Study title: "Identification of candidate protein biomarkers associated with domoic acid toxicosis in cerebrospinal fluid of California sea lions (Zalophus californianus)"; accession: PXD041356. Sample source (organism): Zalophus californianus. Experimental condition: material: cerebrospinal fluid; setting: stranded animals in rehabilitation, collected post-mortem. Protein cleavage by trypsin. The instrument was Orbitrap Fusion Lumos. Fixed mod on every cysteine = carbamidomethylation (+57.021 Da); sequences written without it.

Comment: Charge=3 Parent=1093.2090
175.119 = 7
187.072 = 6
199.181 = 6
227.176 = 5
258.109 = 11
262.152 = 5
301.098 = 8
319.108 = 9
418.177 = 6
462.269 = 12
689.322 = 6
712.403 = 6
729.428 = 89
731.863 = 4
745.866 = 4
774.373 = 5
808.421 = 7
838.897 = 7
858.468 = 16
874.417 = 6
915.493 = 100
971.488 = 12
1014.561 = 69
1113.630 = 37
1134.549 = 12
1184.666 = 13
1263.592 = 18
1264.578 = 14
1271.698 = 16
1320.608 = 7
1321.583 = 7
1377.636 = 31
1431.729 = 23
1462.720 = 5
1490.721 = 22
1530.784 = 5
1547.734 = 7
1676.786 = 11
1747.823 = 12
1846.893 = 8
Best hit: ILTVEDHYYEGGIGEAVCSAVVGEPGITVSR
Confidence: 0.99
Modifications: only the fixed ones | Theoretical neutral mass: 3276.5973 Da | Error: +2.4 ppm | Explained intensity: 95% | Neutral mass: 3276.605 Da | Residues the ladder does not order: T3-H7, P25-I27, T28-V29
Annotation: 175.12 = y1 | 262.15 = y2 | 462.27 = y4 | 729.43 = y7 | 858.47 = y8 | 915.49 = y9 | 1014.56 = y10 | 1113.63 = y11 | 1184.67 = y12 | 1271.70 = y13 | 1431.73 = y14 | 227.18 = b2 | 808.42 = b7 | 971.49 = b8 | 1134.55 = b9 | 1263.59 = b10 | 1320.61 = b11 | 1377.64 = b12 | 689.32 = b12++ | 1490.72 = b13 | 745.87 = b13++ | 1547.73 = b14 | 774.37 = b14++ | 1676.79 = b15 | 838.90 = b15++ | 1747.82 = b16 | 874.42 = b16++ | 1846.89 = b17 | 712.40 = y7-NH3 | 199.18 = a2 | 1462.72 = a13 | 187.07 = int EG | 258.11 = int GEA | 301.10 = int CSA-H2O | 319.11 = int CSA | 418.18 = int AVCS